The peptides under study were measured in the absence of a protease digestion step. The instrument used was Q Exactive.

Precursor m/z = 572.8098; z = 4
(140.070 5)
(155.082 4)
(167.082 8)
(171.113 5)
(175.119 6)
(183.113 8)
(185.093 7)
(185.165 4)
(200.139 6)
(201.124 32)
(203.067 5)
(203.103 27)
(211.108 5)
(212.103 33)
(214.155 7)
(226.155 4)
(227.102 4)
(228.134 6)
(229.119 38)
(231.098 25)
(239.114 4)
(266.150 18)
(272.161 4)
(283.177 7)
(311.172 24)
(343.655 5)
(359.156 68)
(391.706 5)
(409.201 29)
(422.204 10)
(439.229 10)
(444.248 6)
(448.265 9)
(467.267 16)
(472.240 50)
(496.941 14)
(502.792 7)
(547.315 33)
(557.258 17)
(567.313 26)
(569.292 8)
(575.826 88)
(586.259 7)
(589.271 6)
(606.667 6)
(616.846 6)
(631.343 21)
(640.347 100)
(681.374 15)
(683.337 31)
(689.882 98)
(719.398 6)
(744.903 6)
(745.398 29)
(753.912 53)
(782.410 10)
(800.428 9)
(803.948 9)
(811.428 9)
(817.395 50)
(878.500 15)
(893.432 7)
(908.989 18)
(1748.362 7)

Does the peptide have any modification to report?
No, nothing to report.

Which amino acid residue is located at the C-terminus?
Q (glutamine).

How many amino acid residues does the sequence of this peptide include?
Length: 20 residues.

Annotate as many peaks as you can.
448.27	y7++
547.32	y9++
575.83	y10++
640.35	y11++
689.88	y12++
753.91	y13++
908.99	y16++
231.10	b2
359.16	b3
472.24	b4
569.29	b5
683.34	b6
782.41	b7
878.50	y7-NH3
567.31	y10-NH3++
631.34	y11-H2O++
681.37	y12-NH3++
744.90	y13-H2O++
745.40	y13-NH3++
893.43	b8-NH3
203.10	a2
444.25	a4
155.08	int(GP)
200.14	int(VQ-CO)
201.12	int(VE-CO)
211.11	int(VE-H2O)
212.10	int(PN)
228.13	int(VQ)
229.12	int(VE)
311.17	int(PNV)
439.23	int(PNVQ)

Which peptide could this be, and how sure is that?
1) TEQLPNVQVEGPTPNRPRKQ [0.99]

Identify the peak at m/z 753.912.
Identity of m/z 753.912: y13++ - the last 13 residues (QVEGPTPNRPRKQ), charge 2+.

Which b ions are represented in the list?
b2, b3, b4, b5, b6 and b7.

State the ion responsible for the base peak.
m/z: 640.347 | Ion: y11++ | Description: the last 11 residues (EGPTPNRPRKQ), charge 2+